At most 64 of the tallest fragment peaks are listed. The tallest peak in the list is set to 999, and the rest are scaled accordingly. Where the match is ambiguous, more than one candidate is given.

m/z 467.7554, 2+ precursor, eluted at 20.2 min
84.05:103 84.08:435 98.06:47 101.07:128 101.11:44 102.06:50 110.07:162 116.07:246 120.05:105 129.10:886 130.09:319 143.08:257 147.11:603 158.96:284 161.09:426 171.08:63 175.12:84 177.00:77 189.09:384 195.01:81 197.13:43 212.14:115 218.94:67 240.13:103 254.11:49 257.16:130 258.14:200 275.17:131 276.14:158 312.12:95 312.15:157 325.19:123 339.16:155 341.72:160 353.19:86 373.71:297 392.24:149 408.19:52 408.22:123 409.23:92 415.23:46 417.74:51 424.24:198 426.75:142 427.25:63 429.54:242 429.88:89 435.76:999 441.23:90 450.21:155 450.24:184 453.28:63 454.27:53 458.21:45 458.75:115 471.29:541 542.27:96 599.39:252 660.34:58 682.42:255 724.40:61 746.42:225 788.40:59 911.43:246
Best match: STM(ox)KPVQK
Assignment confidence: 0.99
Not ruled out: nothing close
PTMs: oxidation on M3
Precursor mass error: +1.0 ppm
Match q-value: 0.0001
Protein match: Endoplasmic reticulum chaperone BiP (HSPA5, P11021)
Residues: 337-344
Organism: Homo sapiens
Observed mass: 933.496 Da
Residues the ladder does not order: P5-V6
Peak identities: 147.11 (y1), 275.17 (y2), 471.29 (y4), 599.39 (y5), 746.42 (y6), 373.71 (y6++), 424.24 (y7++), 189.09 (b2), 660.34 (b6), 788.40 (b7), 129.10 (y1-H2O), 130.09 (y1-NH3), 257.16 (y2-H2O), 258.14 (y2-NH3), 453.28 (y4-H2O), 454.27 (y4-NH3), 682.42 (y6-CH4SO), 341.72 (y6-CH4SO++), 392.24 (y7-CH4SO++), 415.23 (y7-H2O++), 171.08 (b2-H2O), 724.40 (b7-CH4SO), 161.09 (a2), 435.76 (precursor-CH4SO++), 458.75 (precursor-H2O++), 325.19 (int. PVQ), 84.05 (imm. Q-NH3), 84.08 (imm. K-NH3), 101.07 (imm. Q), 101.11 (imm. K)

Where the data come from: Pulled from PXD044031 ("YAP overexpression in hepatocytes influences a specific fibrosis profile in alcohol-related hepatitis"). This one is from Homo sapiens. The study examines fibrogenesis in severe alcohol-related hepatitis and how YAP-activated hepatocytes influence myofibroblast stimulation. Bulk proteomics compared soluble and insoluble protein fractions of liver tissue from patients with severe alcohol-related hepatitis, alcohol-related cirrhosis and healthy controls. Liver homogenised in RIPA buffer; soluble supernatant and insoluble pellet (re-extracted in RIPA) fractions; eFASP trypsin digestion; LC-MS/MS on Q Exactive Plus; MaxQuant label-free quantification. Digestion was done with trypsin. Recorded with HCD fragmentation (instrument: Q Exactive Plus).